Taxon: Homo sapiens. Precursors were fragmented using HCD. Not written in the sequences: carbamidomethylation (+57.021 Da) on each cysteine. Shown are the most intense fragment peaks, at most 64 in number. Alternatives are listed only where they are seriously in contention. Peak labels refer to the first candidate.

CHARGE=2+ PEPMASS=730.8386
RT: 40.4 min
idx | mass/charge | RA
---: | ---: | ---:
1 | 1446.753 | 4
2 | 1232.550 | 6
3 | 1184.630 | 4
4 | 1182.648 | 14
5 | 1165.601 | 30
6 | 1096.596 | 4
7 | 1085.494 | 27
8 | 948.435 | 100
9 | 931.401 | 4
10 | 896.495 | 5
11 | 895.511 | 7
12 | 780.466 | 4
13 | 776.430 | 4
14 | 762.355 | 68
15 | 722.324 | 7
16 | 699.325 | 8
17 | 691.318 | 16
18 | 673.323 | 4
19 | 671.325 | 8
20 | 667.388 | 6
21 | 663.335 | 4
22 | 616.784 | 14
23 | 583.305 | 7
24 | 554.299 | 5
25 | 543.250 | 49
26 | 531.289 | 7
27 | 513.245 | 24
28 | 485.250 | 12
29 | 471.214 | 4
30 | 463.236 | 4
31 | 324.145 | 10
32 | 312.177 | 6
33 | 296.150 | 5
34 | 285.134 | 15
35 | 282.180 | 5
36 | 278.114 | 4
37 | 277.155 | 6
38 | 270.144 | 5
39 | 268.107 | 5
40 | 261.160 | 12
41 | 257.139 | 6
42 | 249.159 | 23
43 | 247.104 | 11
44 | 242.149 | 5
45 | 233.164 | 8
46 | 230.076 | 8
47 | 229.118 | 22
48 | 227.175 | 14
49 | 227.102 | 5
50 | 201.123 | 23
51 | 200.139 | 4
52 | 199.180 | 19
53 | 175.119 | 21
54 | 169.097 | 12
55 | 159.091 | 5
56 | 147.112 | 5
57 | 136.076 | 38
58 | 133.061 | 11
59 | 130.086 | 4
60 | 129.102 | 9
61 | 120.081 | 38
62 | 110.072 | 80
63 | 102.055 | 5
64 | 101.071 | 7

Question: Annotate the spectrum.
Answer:
- y1, 175.119
- y4, 531.289
- y5, 691.318
- y6, 762.355
- y7, 948.435
- y8, 1085.494
- y8^2, 543.250
- y9^2, 616.784
- y10^2, 673.323
- b2, 229.118
- b4, 513.245
- b5, 699.325
- y7-17, 931.401
- a2, 201.123
- a4, 485.250
- a5, 671.325
- p-17^2, 722.324
- int(LF-28), 233.164
- int(FH-28), 257.139
- int(LF), 261.160
- int(FH), 285.134
- int(HW-28), 296.150
- int(HW), 324.145
- int(FHW), 471.214
- immonium E, 102.055
- immonium H, 110.072
- immonium F, 120.081
- immonium W, 159.091

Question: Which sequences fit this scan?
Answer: DLFHWACLNER
Conf.: 99%

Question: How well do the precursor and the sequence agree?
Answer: Referenced to the computed m/z of 730.8406, the error is -2.8 ppm.